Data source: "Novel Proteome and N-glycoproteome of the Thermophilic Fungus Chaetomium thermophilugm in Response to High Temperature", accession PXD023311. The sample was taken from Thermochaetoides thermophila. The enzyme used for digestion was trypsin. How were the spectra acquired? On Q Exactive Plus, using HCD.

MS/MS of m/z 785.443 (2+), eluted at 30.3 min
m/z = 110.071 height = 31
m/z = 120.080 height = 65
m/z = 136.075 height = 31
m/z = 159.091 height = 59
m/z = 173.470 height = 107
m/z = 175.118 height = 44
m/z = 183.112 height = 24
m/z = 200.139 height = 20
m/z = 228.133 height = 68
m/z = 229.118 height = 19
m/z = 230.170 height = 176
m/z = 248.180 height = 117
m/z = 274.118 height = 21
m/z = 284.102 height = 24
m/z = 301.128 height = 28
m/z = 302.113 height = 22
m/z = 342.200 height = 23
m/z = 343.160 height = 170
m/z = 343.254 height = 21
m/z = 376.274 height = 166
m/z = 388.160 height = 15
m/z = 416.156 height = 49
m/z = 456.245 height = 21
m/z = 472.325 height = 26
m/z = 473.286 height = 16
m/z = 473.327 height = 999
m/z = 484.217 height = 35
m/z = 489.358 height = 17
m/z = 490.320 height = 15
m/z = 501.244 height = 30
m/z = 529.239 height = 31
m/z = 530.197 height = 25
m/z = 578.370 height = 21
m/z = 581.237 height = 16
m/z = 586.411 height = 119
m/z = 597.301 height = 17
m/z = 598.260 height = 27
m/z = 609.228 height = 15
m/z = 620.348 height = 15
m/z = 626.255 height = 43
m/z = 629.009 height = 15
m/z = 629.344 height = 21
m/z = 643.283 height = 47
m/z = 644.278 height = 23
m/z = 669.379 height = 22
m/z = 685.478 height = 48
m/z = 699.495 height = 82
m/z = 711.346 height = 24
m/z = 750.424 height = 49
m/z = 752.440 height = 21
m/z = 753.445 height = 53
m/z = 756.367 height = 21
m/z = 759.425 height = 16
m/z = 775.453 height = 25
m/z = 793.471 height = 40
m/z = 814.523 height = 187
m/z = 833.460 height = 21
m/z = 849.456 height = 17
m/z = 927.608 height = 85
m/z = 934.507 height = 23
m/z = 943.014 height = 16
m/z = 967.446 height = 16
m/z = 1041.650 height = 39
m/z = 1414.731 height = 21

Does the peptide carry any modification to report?
Yes, report a TMT 6/10/11-plex tag on K11.

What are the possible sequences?
LNDWNIDLIPK(tmt) (confident, 99%)

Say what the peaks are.
| m/z | ion |
|---|---|
| 159.091 | immonium W |
| 200.139 | a2 |
| 228.133 | b2 |
| 229.118 | internal ID |
| 230.170 | cleaved tag |
| 274.118 | internal DW-CO |
| 301.128 | internal WN |
| 302.113 | internal DW |
| 342.200 | internal IDL |
| 343.160 | b3 |
| 376.274 | y1 |
| 416.156 | internal NDW |
| 456.245 | internal NIDL |
| 473.327 | y2 |
| 501.244 | a4 |
| 529.239 | b4 |
| 530.197 | internal NDWN |
| 586.411 | y3 |
| 626.255 | b5-NH3 |
| 643.283 | b5 |
| 699.495 | y4 |
| 756.367 | b6 |
| 814.523 | y5 |
| 927.608 | y6 |
| 967.446 | b8-NH3 |
| 1041.650 | y7 |

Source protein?
Rab GDP dissociation inhibitor (CTHT_0029670, G0S8F2, Chaetomium thermophilum), residues 75 to 85.

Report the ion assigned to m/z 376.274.
The peak at m/z 376.274 belongs to y1, i.e. the last residue (K), charge 1+.

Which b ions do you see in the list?
b2, b3, b4, b5 and b6.

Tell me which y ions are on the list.
y1, y2, y3, y4, y5, y6 and y7.